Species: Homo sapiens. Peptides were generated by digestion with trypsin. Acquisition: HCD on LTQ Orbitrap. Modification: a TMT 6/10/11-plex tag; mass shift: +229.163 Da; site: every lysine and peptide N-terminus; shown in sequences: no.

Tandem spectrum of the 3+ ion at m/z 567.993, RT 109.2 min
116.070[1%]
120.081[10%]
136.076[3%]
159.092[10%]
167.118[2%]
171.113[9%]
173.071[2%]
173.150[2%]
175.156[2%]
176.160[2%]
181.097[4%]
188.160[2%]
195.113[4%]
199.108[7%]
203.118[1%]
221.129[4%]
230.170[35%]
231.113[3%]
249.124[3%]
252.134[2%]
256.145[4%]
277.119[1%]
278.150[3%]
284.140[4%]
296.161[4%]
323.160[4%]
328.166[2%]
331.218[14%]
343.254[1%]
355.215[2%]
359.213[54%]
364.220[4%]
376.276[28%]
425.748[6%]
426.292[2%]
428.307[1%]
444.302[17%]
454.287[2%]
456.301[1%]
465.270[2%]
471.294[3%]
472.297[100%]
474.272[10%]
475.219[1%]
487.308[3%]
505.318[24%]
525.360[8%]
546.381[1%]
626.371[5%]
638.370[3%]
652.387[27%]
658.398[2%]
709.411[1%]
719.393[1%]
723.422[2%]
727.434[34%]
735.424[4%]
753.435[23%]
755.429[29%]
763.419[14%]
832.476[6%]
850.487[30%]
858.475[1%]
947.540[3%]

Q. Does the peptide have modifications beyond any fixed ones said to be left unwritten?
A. No, none.

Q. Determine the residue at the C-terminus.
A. Residue: lysine (K).

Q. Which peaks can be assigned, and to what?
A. 472.297 [b2], 359.213 [b1], 230.170 [whole tag], 727.434 [a4], 850.487 [y5], 755.429 [b4], 376.276 [y1], 652.387 [y3], 505.318 [y2], 753.435 [y4], 444.302 [a2], 331.218 [a1], 474.272 [y6^2], 120.081 [imm. F], 159.092 [imm. W], 171.113 [PT-CO internal], 199.108 [PT internal], 425.748 [y5^2], 832.476 [y5-H2O], 296.161 [PPT internal], 284.140 [PW internal], 256.145 [PW-CO internal], 181.097 [PT-H2O internal], 735.424 [y4-H2O], 221.129 [TF-CO internal], 195.113 [PP internal], 487.308 [y2-H2O], 249.124 [TF internal], 278.150 [PPT-H2O internal], 231.113 [TF-H2O internal], 947.540 [y6], 454.287 [b2-H2O], 167.118 [PP-CO internal], 465.270 [y6-H2O^2], 475.219 [PTFE internal], 277.119 [FE internal]

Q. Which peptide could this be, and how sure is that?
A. ELPWPPTFEK
Estimated confidence: almost certain
Other candidates: none in contention

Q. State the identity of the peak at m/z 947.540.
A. mz=947.540; ion=y6; description=the last 6 residues (PPTFEK), charge 1+

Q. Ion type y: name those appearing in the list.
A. y1, y2, y3, y4, y5 and y6.

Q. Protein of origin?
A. Dipeptidyl peptidase 3 (DPP3, Q9NY33), residues 356 to 365.